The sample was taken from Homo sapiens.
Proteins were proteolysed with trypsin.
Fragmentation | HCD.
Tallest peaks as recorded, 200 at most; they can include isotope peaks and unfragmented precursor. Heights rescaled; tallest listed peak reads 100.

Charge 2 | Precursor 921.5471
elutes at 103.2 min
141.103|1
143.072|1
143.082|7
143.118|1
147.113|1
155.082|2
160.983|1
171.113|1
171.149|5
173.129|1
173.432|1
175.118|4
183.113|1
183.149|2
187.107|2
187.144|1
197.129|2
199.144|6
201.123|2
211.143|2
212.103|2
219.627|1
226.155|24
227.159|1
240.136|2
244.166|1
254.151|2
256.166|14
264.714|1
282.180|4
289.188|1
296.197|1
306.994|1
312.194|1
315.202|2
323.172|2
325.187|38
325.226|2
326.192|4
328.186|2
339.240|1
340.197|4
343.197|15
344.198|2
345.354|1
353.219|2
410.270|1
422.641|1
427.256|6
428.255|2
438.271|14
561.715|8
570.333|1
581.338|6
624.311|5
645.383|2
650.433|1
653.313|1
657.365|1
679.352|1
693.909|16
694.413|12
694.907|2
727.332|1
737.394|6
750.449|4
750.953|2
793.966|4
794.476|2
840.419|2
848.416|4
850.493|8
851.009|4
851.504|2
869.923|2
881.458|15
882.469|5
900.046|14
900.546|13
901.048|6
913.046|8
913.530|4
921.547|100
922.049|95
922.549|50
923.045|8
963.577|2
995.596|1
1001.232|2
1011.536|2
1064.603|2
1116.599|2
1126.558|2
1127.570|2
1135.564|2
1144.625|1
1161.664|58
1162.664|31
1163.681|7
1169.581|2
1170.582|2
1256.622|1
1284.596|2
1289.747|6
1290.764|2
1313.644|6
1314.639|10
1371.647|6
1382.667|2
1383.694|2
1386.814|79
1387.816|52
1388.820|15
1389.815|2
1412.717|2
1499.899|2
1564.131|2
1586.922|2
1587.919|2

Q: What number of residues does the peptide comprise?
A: Its length is 16 residues.

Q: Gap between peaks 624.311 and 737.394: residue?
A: The gap equals 113.083 and corresponds to leucine or isoleucine (L/I), which has a residue mass of 113.084.

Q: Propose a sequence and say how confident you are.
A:
- (carb)-VLSLPKPTIILSAYQR (confident, 99%)

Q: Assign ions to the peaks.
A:
175.118	y1
624.311	y5
737.394	y6
1064.603	y9
1161.664	y10
581.338	y10++
1289.747	y11
645.383	y11++
1386.814	y12
693.909	y12++
1499.899	y13
750.449	y13++
1586.922	y14
793.966	y14++
143.082	b1
256.166	b2
343.197	b3
1144.625	y10-NH3
325.187	b3-H2O
438.271	b4-H2O
315.202	a3
921.547	precursor++
173.129	int LS-CO
183.113	int LS-H2O
183.149	int LP-CO
201.123	int LS
211.143	int LP
226.155	int PK
312.194	int PTI
339.240	int LPK
227.159	int PK iso1
326.192	b3-H2O iso1
344.198	b3 iso1
694.413	y12++ iso1
750.953	y13++ iso1
922.049	precursor++ iso1
922.549	precursor++ iso2
923.045	precursor++ iso3
1162.664	y10 iso1
1387.816	y12 iso1
1388.820	y12 iso2
1389.815	y12 iso3
1587.919	y14 iso1

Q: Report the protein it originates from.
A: Nuclear pore complex protein Nup88 (NUP88, Q99567), residues 696 to 711.